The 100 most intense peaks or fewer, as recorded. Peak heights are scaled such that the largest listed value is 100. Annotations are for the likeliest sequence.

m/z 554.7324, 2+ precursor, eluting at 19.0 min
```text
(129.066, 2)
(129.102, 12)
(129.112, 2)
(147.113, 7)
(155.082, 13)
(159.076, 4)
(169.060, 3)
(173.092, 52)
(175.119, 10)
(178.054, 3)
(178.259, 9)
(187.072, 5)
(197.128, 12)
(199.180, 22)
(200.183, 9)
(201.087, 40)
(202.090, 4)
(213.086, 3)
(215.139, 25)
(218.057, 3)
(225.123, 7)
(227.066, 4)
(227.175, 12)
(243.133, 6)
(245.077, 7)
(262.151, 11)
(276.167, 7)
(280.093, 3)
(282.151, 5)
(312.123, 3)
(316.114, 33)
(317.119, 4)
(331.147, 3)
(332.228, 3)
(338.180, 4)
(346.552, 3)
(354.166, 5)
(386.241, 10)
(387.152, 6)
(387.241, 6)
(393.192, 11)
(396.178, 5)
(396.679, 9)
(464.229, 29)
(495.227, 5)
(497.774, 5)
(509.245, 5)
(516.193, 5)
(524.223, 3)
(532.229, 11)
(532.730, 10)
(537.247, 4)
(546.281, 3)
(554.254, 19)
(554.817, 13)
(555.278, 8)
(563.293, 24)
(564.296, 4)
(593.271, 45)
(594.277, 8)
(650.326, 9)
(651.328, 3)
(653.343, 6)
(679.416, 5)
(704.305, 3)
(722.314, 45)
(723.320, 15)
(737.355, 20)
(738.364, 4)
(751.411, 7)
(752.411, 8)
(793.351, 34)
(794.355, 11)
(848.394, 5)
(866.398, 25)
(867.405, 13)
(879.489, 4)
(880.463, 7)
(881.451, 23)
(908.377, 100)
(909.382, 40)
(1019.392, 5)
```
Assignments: y8 (908.377), a2 (173.092), y6 (722.314), y5 (593.271), b2 (201.087), y8 isotope (909.382), y7 (793.351), b3 (316.114), y4 (464.229), y6 isotope (723.320), y2 (262.151), y7 isotope (794.355), y3 (393.192), y1 (175.119), y5 isotope (594.277), ED internal (245.077), b4 (387.152), b5 (516.193), DA internal (187.072), DA-CO internal (159.076), b3 isotope (317.119), ED-H2O internal (227.066), b2 isotope (202.090), y6-H2O (704.305)
Possible peptides:
- AEDAEEAMSR | confident
Elemental formula: C42H69N13O20S | Error: -0.0 ppm | Share of listed intensity explained: 53% | Backbone bonds with an ion: 8 of 9 | Protein: Testicular spindle-associated protein SHCBP1L (Shcbp1l, Q3TTP0) | Taxon: Mus musculus | Order not fixed by the main ion series: A1-E2
Probably co-isolated: EIESSPQYR, charge 2, m/z 554.77; its peaks: b2 (243.133), y2 (338.180), y4 (563.293), y5 (650.326), y6 (737.355), y7 (866.398)

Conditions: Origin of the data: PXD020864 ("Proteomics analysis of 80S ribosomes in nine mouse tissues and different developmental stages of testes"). Species sampled: Mus musculus. Sample details: material: testis; time: 4 weeks postnatal; extract: 80S ribosome (monosome) proteins. Proteolysis was carried out with trypsin. The fragmentation method was HCD, and the measurements were made on Orbitrap Fusion Lumos.